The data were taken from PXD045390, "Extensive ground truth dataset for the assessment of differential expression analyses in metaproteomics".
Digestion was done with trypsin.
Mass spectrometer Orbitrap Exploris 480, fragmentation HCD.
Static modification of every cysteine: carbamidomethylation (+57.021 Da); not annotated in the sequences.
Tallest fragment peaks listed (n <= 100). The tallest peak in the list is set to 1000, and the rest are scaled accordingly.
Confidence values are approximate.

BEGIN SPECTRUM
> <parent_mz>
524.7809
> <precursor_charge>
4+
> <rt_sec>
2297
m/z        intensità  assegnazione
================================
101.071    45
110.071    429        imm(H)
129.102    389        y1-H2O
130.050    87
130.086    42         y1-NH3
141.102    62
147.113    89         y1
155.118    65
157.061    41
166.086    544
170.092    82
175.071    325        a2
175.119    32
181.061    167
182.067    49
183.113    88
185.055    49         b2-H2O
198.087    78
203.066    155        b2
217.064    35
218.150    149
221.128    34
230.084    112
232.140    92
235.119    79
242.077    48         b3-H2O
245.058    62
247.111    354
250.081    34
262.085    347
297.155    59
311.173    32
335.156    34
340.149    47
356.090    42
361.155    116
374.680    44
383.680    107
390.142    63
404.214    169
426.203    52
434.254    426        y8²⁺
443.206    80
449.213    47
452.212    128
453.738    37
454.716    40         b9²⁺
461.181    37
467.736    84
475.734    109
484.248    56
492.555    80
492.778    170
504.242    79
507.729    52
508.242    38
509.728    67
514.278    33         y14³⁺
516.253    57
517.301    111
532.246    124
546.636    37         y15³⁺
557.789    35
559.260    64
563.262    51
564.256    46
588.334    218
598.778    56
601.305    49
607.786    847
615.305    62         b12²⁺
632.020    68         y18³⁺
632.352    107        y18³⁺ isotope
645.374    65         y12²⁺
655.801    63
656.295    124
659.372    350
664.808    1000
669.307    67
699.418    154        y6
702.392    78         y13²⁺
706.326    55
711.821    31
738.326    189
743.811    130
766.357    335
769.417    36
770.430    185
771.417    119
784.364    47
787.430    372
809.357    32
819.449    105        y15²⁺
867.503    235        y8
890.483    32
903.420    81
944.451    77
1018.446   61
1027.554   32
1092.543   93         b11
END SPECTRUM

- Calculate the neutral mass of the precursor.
  The m/z less the proton mass (1.00728), all multiplied by 4, is 2095.094 Da.

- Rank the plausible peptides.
  DSGAKPHNTLAHPAGERPLK
How sure: high
Probable second peptide in the scan: NM(+15.99)QAALGEAK (2+, m/z 524.76): y2 218.15, b2 262.09, b3 390.14, y4 404.21, b4 461.18, y5 517.30, y6 588.33, y7 659.37, y8 787.43